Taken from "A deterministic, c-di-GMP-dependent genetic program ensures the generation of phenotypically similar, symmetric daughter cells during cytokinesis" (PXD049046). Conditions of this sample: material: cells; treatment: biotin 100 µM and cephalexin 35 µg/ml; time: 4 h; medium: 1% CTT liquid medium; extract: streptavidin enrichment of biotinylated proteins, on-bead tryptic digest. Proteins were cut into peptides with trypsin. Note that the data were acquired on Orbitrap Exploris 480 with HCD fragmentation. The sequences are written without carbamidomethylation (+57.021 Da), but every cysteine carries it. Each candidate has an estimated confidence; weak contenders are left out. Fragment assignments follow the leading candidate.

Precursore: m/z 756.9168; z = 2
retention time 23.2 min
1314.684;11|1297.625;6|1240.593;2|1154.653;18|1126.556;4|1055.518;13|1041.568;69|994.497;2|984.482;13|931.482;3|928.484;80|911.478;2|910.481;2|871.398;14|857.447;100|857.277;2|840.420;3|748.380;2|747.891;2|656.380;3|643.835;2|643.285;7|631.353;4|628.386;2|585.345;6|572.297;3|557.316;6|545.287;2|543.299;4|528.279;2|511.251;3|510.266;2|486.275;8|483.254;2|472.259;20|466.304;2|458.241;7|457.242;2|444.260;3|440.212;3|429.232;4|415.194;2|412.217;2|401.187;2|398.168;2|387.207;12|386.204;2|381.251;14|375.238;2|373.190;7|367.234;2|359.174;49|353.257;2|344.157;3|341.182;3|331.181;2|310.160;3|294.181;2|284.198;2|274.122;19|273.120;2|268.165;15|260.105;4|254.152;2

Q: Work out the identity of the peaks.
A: 375.238 -> y3; 631.353 -> y6; 857.447 -> y8; 429.232 -> y8²⁺; 928.484 -> y9; 1041.568 -> y10; 1154.653 -> y11; 1314.684 -> y12; 359.174 -> b3; 472.259 -> b4; 585.345 -> b5; 656.380 -> b6; 840.420 -> y8-NH3; 910.481 -> y9-H2O; 331.181 -> a3; 628.386 -> a6; 260.105 -> int. VC; 274.122 -> int. CI; 344.157 -> int. NAAS; 373.190 -> int. VCI; 387.207 -> int. CII; 458.241 -> int. CIIA; 486.275 -> int. VCII

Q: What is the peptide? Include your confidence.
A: VVCIIAPENAASIR
Chance of being right: 99%
Lower-ranked matches: none close